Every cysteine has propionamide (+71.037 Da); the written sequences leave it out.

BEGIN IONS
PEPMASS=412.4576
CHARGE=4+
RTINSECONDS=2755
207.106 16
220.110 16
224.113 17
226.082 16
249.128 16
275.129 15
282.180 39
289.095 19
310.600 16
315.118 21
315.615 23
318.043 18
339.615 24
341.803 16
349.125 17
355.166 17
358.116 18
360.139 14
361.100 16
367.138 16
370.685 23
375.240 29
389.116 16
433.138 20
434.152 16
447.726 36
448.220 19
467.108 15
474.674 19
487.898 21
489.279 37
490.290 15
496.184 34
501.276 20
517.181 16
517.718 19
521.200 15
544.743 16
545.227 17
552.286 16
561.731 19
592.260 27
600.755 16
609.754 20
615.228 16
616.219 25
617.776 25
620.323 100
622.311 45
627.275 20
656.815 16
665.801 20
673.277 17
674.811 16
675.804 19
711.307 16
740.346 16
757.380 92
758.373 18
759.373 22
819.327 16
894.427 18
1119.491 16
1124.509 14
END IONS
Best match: PALIENDHHMNSIR (0.90)
Chemical formula: C69H111N23O22S | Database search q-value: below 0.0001 | Source protein: Glycogen debranching enzyme (AGL, P35573) | Precursor neutral mass: 1645.801 Da | Termini: one end was not made by the enzyme | Order not shown by the fragments: P1-L3, I4-D7, S12-R14
Labelled peaks:
  282.180 b3
  367.138 internal NDH
  370.685 y6-NH3^2
  375.240 y3
  447.726 y7^2
  489.279 y4
  496.184 internal ENDH
  617.776 y10-H2O^2
  620.323 y5
  674.811 y11-NH3^2
  740.346 y6-NH3
  757.380 y6
  894.427 y7

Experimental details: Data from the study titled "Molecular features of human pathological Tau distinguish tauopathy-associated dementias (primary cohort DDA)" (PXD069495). Sample source (organism): Homo sapiens. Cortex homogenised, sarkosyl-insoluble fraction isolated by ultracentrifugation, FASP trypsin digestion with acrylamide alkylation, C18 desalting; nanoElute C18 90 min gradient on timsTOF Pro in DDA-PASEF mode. Conditions of this sample: material: cerebral cortex; clinical group: chronic traumatic encephalopathy; extract: sarkosyl-insoluble fraction. Proteolytic enzyme: trypsin. MS used: timsTOF Pro.